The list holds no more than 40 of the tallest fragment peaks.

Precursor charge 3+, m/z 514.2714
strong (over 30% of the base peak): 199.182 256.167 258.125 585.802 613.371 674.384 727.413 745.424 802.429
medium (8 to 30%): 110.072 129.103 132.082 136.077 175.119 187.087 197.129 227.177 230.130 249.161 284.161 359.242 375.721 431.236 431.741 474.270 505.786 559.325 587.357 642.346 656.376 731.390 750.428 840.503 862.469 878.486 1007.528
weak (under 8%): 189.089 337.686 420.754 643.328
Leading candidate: AWIYEQHPELVR
Confidence: high, 99%
Other candidates: n/a
Mods: none
Calculated monoisotopic mass: 1539.7834 Da
Precursor mass error: +5.8 ppm
Explained intensity: 30%
Bond coverage: 7 of 11
Protein: Uncharacterized protein (C3Y92_17685, A0A4P6HQB5)
Position in protein: 55-66
Identified fragments: 175.119 is y1 | 613.371 is y5 | 750.428 is y6 | 375.721 is y6++ | 878.486 is y7 | 1007.528 is y8 | 585.802 is y9++ | 642.346 is y10++ | 258.125 is b2 | 431.236 is y7-NH3++ | 230.130 is a2 | 110.072 is Imm-H | 136.077 is Imm-Y

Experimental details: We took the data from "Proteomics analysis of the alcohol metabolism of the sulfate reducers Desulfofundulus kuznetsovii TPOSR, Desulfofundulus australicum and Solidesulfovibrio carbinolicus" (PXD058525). Sample conditions: material: cells; genotype: wild type; treatment: electron donor: ethanol; dose: 20 mM; medium: sulfate basal medium with cobalt and vitamin B12; time: mid-exponential phase. Cleaved with trypsin. Spectra were acquired by HCD fragmentation; the instrument was Orbitrap Exploris 480.